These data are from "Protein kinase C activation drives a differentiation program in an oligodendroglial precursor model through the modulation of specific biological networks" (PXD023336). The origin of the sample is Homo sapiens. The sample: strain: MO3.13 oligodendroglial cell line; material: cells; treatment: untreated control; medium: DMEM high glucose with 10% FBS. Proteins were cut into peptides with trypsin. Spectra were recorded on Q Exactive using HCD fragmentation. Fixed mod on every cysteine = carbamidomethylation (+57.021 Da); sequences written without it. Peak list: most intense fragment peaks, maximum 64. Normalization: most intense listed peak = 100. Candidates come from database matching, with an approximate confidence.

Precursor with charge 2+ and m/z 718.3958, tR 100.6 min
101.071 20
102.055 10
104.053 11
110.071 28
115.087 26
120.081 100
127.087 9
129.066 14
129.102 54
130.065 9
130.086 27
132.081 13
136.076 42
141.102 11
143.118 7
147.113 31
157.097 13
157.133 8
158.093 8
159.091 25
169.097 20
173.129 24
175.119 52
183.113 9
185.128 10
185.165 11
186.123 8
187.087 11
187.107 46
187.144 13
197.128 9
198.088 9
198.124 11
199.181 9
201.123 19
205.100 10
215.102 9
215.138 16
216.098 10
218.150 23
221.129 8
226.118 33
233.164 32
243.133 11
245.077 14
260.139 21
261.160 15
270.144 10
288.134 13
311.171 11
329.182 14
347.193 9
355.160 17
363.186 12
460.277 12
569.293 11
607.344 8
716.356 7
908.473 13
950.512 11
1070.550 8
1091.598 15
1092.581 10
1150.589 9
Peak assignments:
y1 +K	147.11
y2 +A	218.15
y3 +E	347.19
y4 +L	460.28
y5 +F	607.34
y8 +ETL	950.51
b2 +LF	261.16
b6	716.36
y1-H2O	129.10
y1-NH3	130.09
y2-NH3	201.12
y3-H2O	329.18
a2	233.16
PQE internal	355.16
PQETL internal	569.29
Q immonium	101.07
E immonium	102.06
F immonium	120.08
Best hit: LFPQETLFLEAK
How sure: very strong
Mods: none; Elemental formula: C69H106N14O19; Precursor mass error: +0.8 ppm; Intensity explained: 38%; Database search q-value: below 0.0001; Taxon: Homo sapiens; Measured neutral mass: 1434.777 Da